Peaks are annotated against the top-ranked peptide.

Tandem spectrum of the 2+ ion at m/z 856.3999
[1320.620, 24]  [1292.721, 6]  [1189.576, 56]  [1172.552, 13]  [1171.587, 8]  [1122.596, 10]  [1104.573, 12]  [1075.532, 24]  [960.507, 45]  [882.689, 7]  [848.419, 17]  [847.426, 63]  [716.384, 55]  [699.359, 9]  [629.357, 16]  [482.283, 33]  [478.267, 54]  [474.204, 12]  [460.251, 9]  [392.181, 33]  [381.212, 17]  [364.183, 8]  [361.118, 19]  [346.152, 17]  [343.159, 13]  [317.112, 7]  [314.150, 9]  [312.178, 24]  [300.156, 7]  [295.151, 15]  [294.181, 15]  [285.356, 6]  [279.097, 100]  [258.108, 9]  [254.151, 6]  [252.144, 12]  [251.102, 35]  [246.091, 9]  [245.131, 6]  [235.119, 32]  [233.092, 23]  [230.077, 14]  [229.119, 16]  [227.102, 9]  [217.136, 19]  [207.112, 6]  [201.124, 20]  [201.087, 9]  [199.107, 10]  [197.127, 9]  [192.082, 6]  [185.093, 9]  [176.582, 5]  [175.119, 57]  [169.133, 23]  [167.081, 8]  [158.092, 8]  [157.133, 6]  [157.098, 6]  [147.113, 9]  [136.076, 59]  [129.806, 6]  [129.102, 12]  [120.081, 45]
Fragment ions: 175.119 = y1; 312.178 = y2; 482.283 = y4; 629.357 = y5; 716.384 = y6; 847.426 = y7; 960.507 = y8; 1075.532 = y9; 1189.576 = y10; 1320.620 = y11; 279.097 = b2; 392.181 = b3; 158.092 = y1-NH3; 295.151 = y2-NH3; 699.359 = y6-NH3; 1172.552 = y10-NH3; 251.102 = a2; 364.183 = a3; 201.124 = internal DL-CO; 217.136 = internal LM-CO; 229.119 = internal DL; 230.077 = internal ND; 245.131 = internal LM; 246.091 = internal MN; 343.159 = internal NDL; 361.118 = internal MND; 474.204 = internal DLMN; 120.081 = Imm-F; 136.076 = Imm-Y
Putative peptide: YDLMNDLMSFGIHR [near certain, 99%]
Molecular formula: C75H114N20O22S2; Intensity explained: 67%; Bonds covered: 11 of 13; From protein: Ubiquinone/menaquinone biosynthesis C-methyltransferase UbiE (ubiE, B4EWC9); Stretches of unproven order: Y1-D2, G11-I12

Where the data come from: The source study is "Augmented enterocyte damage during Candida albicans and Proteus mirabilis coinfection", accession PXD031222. Species in the dataset: Candida albicans and Proteus mirabilis HI4320. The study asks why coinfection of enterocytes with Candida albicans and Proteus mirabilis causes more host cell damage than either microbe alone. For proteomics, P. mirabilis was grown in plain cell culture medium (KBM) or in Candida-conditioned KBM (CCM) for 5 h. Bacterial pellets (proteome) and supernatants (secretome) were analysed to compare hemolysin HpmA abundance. The sample: strain: HI4320; medium: KBM cell culture medium; treatment: none (unconditioned medium); time: 5 h. enzyme=trypsin. Instrument = Q Exactive HF.